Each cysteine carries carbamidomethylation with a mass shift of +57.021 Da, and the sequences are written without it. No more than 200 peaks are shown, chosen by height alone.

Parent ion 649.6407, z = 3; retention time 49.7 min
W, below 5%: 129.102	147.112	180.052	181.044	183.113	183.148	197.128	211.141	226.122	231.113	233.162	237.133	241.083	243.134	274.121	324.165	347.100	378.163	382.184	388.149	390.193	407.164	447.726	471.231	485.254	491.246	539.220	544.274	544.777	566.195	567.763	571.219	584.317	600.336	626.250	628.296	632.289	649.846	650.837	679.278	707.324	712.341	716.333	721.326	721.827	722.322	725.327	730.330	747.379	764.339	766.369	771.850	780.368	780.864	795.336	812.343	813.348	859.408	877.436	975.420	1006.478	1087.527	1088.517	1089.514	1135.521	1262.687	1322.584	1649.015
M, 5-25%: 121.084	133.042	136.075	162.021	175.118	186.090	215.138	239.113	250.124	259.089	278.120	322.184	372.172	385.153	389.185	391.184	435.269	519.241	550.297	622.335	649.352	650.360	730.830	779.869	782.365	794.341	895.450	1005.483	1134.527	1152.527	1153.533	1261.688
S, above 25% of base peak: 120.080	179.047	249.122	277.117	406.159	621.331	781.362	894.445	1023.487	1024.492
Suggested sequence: THNGESVSYLFSHVPIC (0.99)
Modifications: only the fixed ones
Molecular formula: C86H127N23O27S
Monoisotopic mass: 1945.8992 Da
Precursor error: +0.5 ppm
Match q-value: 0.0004
Source protein: ribose-phosphate diphosphokinase (prps-1, Q6AHR3)
Observed mass: 1945.900 Da
Stretches of unproven order: T1-H2, N3-E5, P15-I16
Fragment assignments: 120.080 [immonium F]; 121.084 [immonium F+i]; 133.042 [immonium C(cam)]; 136.075 [immonium Y]; 179.047 [y1]; 180.052 [y1+i]; 239.113 [b2]; 274.121 [y2-H2O]; 389.185 [y3]; 539.220 [b5]; 626.250 [b6]; 712.341 [y6]; 721.326 [b13-H2O²⁺]; 721.827 [b13-NH3²⁺]; 722.322 [b13-NH3²⁺+i]; 725.327 [b7]; 730.330 [b13²⁺]; 730.830 [b13²⁺+i]; 779.869 [b14²⁺]; 780.368 [b14²⁺+i]; 780.864 [b14²⁺+2i]; 794.341 [b8-H2O]; 812.343 [b8]; 859.408 [y7]; 975.420 [b9]; 1088.517 [b10]; 1089.514 [b10+i]; 1322.584 [b12]

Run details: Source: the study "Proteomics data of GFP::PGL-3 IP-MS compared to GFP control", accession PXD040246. Organism: Caenorhabditis elegans. Conditions of this sample: material: embryos; treatment: heat stress (26 °C); extract: GFP-Trap immunoprecipitation. Digestion enzyme: trypsin. MS instrument: Orbitrap Exploris 480 | fragmentation: HCD.